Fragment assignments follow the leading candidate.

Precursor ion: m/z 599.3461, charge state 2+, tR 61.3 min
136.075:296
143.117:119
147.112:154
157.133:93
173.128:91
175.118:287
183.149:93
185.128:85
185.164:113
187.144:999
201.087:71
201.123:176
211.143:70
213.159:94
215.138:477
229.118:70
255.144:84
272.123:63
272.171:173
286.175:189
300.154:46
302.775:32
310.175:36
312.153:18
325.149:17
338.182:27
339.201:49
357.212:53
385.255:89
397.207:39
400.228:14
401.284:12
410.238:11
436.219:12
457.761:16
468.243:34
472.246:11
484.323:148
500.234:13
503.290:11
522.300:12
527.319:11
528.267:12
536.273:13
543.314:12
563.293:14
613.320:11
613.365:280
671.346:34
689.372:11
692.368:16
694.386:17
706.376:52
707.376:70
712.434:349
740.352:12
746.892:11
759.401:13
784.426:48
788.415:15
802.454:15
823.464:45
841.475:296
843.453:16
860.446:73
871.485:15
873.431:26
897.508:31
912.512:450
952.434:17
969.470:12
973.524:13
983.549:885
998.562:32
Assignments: {"175.118": "y(1) +R", "272.171": "y(2) +P", "385.255": "y(3) +L", "484.323": "y(4) +V", "613.365": "y(5) +E", "712.434": "y(6) +V", "841.475": "y(7) +E", "912.512": "y(8) +A", "983.549": "y(9) +A", "215.138": "b(2) +TL", "286.175": "b(3) +A", "357.212": "b(4) +A", "255.144": "y(2)-NH3", "823.464": "y(7)-H2O", "339.201": "b(4)-H2O", "468.243": "b(5)-H2O", "187.144": "a(2)", "157.133": "int LA-CO", "183.149": "int LP-CO", "185.128": "int LA", "185.164": "int VL-CO", "201.087": "int AE", "201.123": "int EV-CO", "211.143": "int LP", "213.159": "int VL", "229.118": "int EV", "272.123": "int AAE", "300.154": "int AEV"}
Suggested sequence: TLAAEVEVLPR [99%]
Modified residues: none | Error: +1.0 ppm | Matched intensity: 79% | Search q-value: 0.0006 | Order not fixed by the main ion series: T1-L2

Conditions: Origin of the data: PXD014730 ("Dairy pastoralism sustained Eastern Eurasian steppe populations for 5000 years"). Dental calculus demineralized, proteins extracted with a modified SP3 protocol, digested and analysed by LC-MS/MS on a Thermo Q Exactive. Recorded for this sample: organism: Homo sapiens (ancient); material: dental calculus; extract: demineralized, SP3 protein extraction. Protease: trypsin. Measurements were performed with Q Exactive as the instrument.